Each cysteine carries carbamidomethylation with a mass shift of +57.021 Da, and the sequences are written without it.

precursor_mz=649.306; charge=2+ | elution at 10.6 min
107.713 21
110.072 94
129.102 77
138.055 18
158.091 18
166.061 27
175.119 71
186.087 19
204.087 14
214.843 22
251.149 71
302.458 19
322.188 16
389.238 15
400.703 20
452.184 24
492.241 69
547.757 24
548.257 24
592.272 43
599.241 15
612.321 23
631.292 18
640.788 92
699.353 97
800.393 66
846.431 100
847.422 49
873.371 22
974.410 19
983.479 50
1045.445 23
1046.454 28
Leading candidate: NAEHFSHNSVR
Reliability: 0.99
Mods: none
Monoisotopic mass: 1296.5959 Da
Source protein: Serine/threonine-protein phosphatase (100118015, A0A7M7IWT6)
Location: 243-253
Fragment annotation: 699.353 -> y6, 110.072 -> immonium H, 640.788 -> prec-NH3++, 175.119 -> y1, 492.241 -> y8++, 983.479 -> y8, 548.257 -> y9-H2O++ isotope, 547.757 -> y9-H2O++, 452.184 -> b4, 612.321 -> y5, 186.087 -> b2, 158.091 -> a2

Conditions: Species: Nasonia vitripennis. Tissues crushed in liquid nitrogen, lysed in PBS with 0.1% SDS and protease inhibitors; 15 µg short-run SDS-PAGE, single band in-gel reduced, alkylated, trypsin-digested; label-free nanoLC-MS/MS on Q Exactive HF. Protein cleavage by trypsin. The instrument in this experiment was Q Exactive HF.